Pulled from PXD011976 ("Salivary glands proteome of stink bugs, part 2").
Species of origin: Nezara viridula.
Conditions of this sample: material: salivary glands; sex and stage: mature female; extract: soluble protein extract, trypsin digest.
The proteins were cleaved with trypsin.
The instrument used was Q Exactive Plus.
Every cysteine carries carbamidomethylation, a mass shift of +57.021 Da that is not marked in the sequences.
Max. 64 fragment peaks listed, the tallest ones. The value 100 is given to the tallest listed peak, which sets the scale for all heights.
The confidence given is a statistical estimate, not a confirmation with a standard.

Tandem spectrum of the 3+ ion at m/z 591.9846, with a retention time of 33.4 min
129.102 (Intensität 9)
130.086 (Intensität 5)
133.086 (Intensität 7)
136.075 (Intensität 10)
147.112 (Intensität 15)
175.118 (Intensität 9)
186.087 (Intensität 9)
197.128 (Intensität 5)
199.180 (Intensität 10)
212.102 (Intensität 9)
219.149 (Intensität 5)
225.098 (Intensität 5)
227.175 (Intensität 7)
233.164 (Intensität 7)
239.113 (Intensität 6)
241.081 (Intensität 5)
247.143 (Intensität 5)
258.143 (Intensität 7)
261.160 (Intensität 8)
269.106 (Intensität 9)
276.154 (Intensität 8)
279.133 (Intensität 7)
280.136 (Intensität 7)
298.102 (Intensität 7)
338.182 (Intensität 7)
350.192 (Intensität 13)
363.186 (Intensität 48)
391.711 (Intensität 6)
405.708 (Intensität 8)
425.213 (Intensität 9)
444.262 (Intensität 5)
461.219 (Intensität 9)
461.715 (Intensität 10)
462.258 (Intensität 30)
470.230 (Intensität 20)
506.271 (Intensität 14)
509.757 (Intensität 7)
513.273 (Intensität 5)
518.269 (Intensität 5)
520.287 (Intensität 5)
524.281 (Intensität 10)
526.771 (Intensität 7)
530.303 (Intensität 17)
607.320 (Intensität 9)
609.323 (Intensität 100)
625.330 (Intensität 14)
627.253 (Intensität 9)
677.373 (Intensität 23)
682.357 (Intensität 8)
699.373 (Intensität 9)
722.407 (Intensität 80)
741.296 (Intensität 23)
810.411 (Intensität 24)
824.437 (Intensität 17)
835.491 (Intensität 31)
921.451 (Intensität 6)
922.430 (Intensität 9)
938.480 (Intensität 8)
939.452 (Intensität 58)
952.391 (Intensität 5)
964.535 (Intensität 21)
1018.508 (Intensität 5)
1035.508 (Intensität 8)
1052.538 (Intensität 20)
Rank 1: LSHSVTGQELIFVSEK (prob. 0.99)
Modified residues: none; Calculated monoisotopic mass: 1772.9309 Da; Bonds covered: 13 of 15; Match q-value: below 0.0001; Source protein: Dolichyl-diphosphooligosaccharide--protein glycosyltransferase subunit 2 (NEZAVI_LOCUS12781, A0A9P0HLS2); Location: 445-460; Stretches of unproven order: L1-H3
Ions assigned: 147.112 is y1 | 276.154 is y2 | 363.186 is y3 | 462.258 is y4 | 609.323 is y5 | 722.407 is y6 | 835.491 is y7 | 964.535 is y8 | 338.182 is b3 | 425.213 is b4 | 524.281 is b5 | 625.330 is b6 | 682.357 is b7 | 810.411 is b8 | 405.708 is b8^2+ | 939.452 is b9 | 470.230 is b9^2+ | 1052.538 is b10 | 526.771 is b10^2+ | 129.102 is y1-H2O | 130.086 is y1-NH3 | 258.143 is y2-H2O | 506.271 is b5-H2O | 607.320 is b6-H2O | 922.430 is b9-NH3 | 461.219 is b9-H2O^2+ | 461.715 is b9-NH3^2+ | 1035.508 is b10-NH3 | 186.087 is internal GQ | 199.180 is internal LI-CO | 219.149 is internal FV-CO | 225.098 is internal SH | 227.175 is internal LI | 233.164 is internal IF-CO | 247.143 is internal FV | 261.160 is internal IF
Probable co-eluting peptide: HMQTENPNFFNQLR/3 at m/z 592.61, with 175.118 is y1 | 269.106 is b2 | 530.303 is y4 | 627.253 is b5 | 677.373 is y5 | 741.296 is b6 | 824.437 is y6 | 938.480 is y7 | 952.391 is b8